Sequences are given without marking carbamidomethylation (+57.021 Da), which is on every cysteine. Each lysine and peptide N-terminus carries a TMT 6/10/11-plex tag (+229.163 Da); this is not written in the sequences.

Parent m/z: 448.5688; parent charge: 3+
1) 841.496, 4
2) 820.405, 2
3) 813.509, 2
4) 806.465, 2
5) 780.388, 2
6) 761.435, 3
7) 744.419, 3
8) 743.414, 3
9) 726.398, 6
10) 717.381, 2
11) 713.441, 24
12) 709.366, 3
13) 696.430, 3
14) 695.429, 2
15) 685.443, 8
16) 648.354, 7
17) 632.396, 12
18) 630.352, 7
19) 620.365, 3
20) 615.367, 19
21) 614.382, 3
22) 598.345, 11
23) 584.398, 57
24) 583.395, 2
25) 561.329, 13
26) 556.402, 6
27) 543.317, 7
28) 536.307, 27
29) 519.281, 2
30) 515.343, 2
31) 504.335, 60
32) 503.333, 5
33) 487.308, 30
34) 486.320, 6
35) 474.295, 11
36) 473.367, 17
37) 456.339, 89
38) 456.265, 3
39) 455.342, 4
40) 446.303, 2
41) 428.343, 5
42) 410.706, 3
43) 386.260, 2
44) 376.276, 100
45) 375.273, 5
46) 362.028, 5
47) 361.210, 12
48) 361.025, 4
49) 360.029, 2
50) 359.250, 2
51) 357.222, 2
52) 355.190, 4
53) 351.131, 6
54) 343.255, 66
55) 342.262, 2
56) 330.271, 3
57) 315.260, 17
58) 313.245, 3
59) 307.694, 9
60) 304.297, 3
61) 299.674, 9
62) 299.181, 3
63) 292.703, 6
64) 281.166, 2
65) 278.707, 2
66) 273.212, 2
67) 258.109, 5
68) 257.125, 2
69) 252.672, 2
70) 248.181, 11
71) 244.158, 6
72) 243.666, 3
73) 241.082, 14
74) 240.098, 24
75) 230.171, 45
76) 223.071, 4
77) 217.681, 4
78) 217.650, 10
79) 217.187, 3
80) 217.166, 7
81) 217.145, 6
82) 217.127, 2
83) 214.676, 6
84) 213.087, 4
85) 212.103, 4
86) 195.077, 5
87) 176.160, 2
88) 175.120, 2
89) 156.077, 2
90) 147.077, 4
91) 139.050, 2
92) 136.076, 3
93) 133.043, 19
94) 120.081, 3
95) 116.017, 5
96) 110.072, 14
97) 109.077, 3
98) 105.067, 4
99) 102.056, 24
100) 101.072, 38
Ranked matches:
#1 MLSSCCK - almost certain
Mods: only the fixed ones | Molecular formula: C49[13C]8H100N12[15N]2O16S3 | Precursor mass error: +2.4 ppm | Matched intensity: 25% | Bond coverage: 6 of 6 | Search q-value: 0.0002 | From protein: Syntaxin-binding protein 1 (Stxbp1, P61765) | Protein positions: 40-46 | Observed mass: 1342.685 Da
Peak labels:
  133.043 imm C(cam)
  230.171 intact tag
  359.250 y1-NH3
  361.210 b1
  376.276 y1
  446.303 a2
  474.295 b2
  519.281 y2-NH3
  536.307 y2
  543.317 b3-H2O
  561.329 b3
  620.365 a4
  630.352 b4-H2O
  648.354 b4
Looks chimeric with: IIQEQQK (3+, m/z 448.95): b2 456.339, y2 504.335, b3 584.398, y3 632.396, b4 713.441, y4 761.435, b5 841.496

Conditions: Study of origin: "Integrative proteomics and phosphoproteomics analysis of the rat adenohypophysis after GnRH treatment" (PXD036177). Organism(s): Rattus norvegicus. Conditions of this sample: material: adenohypophysis; multiplexed conditions: negative control and GnRH (gonadorelin) treated. Proteolysis: trypsin. Instrument: Q Exactive HF (fragmentation by HCD).